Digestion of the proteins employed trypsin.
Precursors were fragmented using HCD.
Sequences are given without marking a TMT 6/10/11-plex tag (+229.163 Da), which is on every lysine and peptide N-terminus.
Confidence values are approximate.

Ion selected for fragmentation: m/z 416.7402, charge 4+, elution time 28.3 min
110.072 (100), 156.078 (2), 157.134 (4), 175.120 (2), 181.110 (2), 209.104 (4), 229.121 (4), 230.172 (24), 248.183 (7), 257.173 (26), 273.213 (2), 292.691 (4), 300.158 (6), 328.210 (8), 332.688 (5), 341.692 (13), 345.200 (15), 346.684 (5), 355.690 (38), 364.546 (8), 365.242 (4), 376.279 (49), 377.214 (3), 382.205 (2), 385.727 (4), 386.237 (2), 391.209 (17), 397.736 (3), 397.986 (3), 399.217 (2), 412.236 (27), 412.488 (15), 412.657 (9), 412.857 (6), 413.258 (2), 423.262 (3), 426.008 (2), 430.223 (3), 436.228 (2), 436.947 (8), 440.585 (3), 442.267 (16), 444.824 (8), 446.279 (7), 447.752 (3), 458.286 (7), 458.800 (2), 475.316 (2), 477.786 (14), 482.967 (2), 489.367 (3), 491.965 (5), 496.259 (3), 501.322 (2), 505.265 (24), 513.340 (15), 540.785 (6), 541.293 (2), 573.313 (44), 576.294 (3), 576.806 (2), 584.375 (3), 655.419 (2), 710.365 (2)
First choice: DIDHALDAAHK
Match confidence: very high, 99%
Close rivals: none
Molecular formula: C67[13C]8H120N18[15N]2O22
Precursor mass error: +13.3 ppm
Matched intensity: 81%
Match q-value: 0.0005
Measured neutral mass: 1662.932 Da
Order not shown by the fragments: none
Labelled peaks: 110.072: imm(H), 376.279: y1, 573.313: b3, 355.690: b4++, 412.236: precursor-H2O++++, 257.173: y2++, 230.172: cleaved tag, 505.265: b7++, 391.209: b5++, 442.267: y6++, 345.200: b1, 513.340: y2, 412.488: precursor-H2O++++ M+1, 477.786: y7++, 328.210: y4++, 364.546: y8+++, 458.286: b2, 300.158: int ALD, 540.785: b8++, 346.684: b4-H2O++, 292.691: y3++, 385.727: y5++, 229.121: int ID, 209.104: int HA, 496.259: b7-H2O++, 377.214: y5-NH3++, 584.375: y3, 430.223: b10+++, 440.585: y10+++, 447.752: b6++, 382.205: b5-H2O++, 655.419: y4, 181.110: int HA-CO